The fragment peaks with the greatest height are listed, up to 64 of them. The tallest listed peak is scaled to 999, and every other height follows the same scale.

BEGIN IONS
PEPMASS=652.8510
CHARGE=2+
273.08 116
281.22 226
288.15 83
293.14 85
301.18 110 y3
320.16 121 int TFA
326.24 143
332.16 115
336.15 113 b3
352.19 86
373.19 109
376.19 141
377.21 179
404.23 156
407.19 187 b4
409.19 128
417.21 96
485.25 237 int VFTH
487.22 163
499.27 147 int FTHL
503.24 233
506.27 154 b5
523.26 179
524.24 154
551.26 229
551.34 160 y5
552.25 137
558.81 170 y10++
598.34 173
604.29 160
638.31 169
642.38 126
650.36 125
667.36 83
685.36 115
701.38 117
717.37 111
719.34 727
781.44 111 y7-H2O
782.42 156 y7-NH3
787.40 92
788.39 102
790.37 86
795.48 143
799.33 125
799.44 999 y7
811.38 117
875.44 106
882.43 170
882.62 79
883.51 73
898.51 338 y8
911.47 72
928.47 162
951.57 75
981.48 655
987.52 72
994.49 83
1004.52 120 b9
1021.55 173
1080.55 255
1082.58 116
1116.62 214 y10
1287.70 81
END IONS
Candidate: STFAVFTHLPGK - 99%
Modified residues: none
Molecular formula: C62H93N15O16
Calculated monoisotopic mass: 1303.6925 Da
Precursor error: -3.8 ppm
Backbone bonds with an ion: 6 of 11
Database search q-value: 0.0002
Source protein: Exocyst complex component 6B (EXOC6B, Q9Y2D4)
Taxon: Homo sapiens

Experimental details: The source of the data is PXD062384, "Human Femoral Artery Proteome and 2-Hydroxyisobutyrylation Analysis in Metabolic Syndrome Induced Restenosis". Sampled organism(s): Homo sapiens. Protease used: trypsin. Acquired on timsTOF Pro. The peak lists were processed by MaxQuant, which moves fragments of known charge to their 1+ m/z.